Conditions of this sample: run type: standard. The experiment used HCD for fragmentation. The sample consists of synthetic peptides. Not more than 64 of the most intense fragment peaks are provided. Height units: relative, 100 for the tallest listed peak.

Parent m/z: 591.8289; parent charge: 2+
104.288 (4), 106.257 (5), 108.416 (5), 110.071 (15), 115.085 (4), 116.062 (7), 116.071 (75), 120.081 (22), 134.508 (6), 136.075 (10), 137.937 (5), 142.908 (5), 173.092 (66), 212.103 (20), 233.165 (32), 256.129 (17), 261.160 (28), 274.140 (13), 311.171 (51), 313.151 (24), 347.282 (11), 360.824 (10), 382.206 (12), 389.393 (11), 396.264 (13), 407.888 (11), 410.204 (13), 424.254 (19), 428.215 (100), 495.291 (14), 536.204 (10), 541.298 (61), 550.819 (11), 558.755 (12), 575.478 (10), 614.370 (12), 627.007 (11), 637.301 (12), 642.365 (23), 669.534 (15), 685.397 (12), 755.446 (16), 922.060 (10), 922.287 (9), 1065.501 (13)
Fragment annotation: 116.071: y1 +P, 173.092: y2 +G, 274.140: y3 +T, 428.215: y5 +PG, 541.298: y6 +L, 261.160: b2 +LF, 642.365: b6, 755.446: b7 +L, 256.129: y3-H2O, 313.151: y4-H2O, 410.204: y5-H2O, 233.165: a2, 614.370: a6, 212.103: internal-PN, 311.171: internal-PNV, 382.206: internal-APNV, 424.254: internal-PNVL, 120.081: imm(F)
Match: LFAPNVLPGTGP
Reliability: 0.99
Lower-ranked matches: none
Mods: none; Calculated mass: 1181.6445 Da; Explained intensity: 70%; Bond coverage: 6 of 11; Neutral mass: 1181.643 Da; Residues the ladder does not order: L1-F2, A3-V6, P8-G9